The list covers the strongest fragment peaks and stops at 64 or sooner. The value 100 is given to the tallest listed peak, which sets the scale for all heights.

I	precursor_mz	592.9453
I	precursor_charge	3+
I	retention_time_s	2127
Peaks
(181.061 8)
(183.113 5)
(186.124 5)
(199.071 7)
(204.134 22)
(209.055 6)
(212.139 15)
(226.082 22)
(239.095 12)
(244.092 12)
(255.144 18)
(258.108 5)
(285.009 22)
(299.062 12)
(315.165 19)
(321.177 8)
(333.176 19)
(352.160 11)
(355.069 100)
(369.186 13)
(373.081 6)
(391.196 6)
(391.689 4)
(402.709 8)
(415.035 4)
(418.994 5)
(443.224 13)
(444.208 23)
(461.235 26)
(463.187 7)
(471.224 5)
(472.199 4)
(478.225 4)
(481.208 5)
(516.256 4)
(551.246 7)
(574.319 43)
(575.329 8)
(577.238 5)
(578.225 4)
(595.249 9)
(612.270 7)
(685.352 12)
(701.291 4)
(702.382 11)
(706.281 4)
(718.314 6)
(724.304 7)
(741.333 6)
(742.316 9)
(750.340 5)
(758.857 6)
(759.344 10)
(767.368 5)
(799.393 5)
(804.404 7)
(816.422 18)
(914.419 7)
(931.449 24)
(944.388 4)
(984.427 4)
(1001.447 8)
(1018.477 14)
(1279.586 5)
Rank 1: ENPRN(deam)FSDNQLQEGK (confidence 0.85); or ENPR(cit)NFSDNQLQEGK (confidence 0.15)
The fragments leave the site open.
Elemental formula: C73H113N23O29 | Monoisotopic mass: 1775.8075 Da | Backbone bonds with an ion: 10 of 14 | Source protein: Transgelin-2 (TAGLN2, P37802) | Location: 157-171 | Organism: Homo sapiens | Neutral mass: 1775.814 Da | Order taken from the database: E1-N2, P3-N5, G14-K15
Marked peaks, taking the likeliest candidate: 574.319 y5 | 461.235 y4 | 931.449 y8 | 444.208 y4-NH3 | 204.134 y2 | 226.082 b2-H2O | 315.165 y3-H2O | 333.176 y3 | 816.422 y7 | 1018.477 y9 | 443.224 y4-H2O | 369.186 internal-PRN(deam) | 685.352 y6-NH3 | 244.092 b2 | 702.382 y6 | 759.344 b6 | 742.316 b6-NH3 | 595.249 b5-NH3 | 1001.447 y9-NH3 | 914.419 y8-NH3 | 612.270 b5 | 758.857 y13-NH3++ | 741.333 b6-H2O | 718.314 internal-PRN(deam)FSD | 186.124 y2-H2O | 799.393 y7-NH3 | 767.368 y13++ | 481.208 b8++ | 258.108 internal-QE | 516.256 internal-PRN(deam)F | 472.199 b8-H2O++

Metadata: Biological source: Homo sapiens. Recorded for this sample: material: exosomes (extracellular vesicles) from AML blasts; clinical group: acute myeloid leukemia; method: LC-MS/MS, Q Exactive. Digestion enzyme: trypsin. Fragmented by HCD.